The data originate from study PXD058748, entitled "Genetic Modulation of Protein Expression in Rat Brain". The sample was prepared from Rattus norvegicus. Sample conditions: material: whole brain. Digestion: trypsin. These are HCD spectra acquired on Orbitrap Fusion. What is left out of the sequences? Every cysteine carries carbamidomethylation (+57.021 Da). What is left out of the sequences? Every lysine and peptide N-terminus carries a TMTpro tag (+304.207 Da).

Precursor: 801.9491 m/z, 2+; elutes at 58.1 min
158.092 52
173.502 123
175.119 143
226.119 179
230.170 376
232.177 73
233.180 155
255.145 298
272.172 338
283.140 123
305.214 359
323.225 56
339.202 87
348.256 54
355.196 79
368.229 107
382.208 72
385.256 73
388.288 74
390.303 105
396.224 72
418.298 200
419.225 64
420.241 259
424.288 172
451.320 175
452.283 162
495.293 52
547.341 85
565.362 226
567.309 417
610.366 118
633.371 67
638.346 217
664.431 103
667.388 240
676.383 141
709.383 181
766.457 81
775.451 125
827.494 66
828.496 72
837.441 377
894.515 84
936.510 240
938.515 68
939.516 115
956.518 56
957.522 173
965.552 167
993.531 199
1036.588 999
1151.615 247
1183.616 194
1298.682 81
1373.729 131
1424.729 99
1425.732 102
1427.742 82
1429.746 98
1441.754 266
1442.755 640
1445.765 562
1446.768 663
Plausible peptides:
- FDAAQVGPQIPR (very high, 99%)
Modified residues: only the fixed ones; Calculated monoisotopic mass: 1601.8850 Da; Matched intensity: 49%; Bond coverage: 10 of 11; From protein: F-box/LRR-repeat protein 15 (Fbxl15, D4ABB4); Organism: Rattus norvegicus
Matched peaks:
158.092 52 y1-NH3
173.502 123 unassigned
175.119 143 y1
226.119 179 internal PQ
230.170 376 unassigned
232.177 73 unassigned
233.180 155 unassigned
255.145 298 y2-NH3
272.172 338 y2
283.140 123 internal GPQ
305.214 359 whole tag
323.225 56 unassigned
339.202 87 internal PQI
348.256 54 unassigned
355.196 79 unassigned
368.229 107 y3-NH3
382.208 72 internal QVGP
385.256 73 y3
388.288 74 unassigned
390.303 105 unassigned
396.224 72 internal GPQI
418.298 200 unassigned
419.225 64 unassigned
420.241 259 unassigned
424.288 172 a1
451.320 175 unassigned
452.283 162 b1
495.293 52 unassigned
547.341 85 unassigned
565.362 226 unassigned
567.309 417 b2
610.366 118 y5
633.371 67 unassigned
638.346 217 b3
664.431 103 unassigned
667.388 240 y6
676.383 141 unassigned
709.383 181 b4
766.457 81 y7
775.451 125 unassigned
827.494 66 unassigned
828.496 72 unassigned
837.441 377 b5
894.515 84 y8
936.510 240 b6
938.515 68 unassigned
939.516 115 unassigned
956.518 56 unassigned
957.522 173 unassigned
965.552 167 y9
993.531 199 b7
1036.588 999 y10
1151.615 247 y11
1183.616 194 unassigned
1298.682 81 unassigned
1373.729 131 unassigned
1424.729 99 unassigned
1425.732 102 unassigned
1427.742 82 unassigned
1429.746 98 unassigned
1441.754 266 unassigned
1442.755 640 unassigned
1445.765 562 unassigned
1446.768 663 unassigned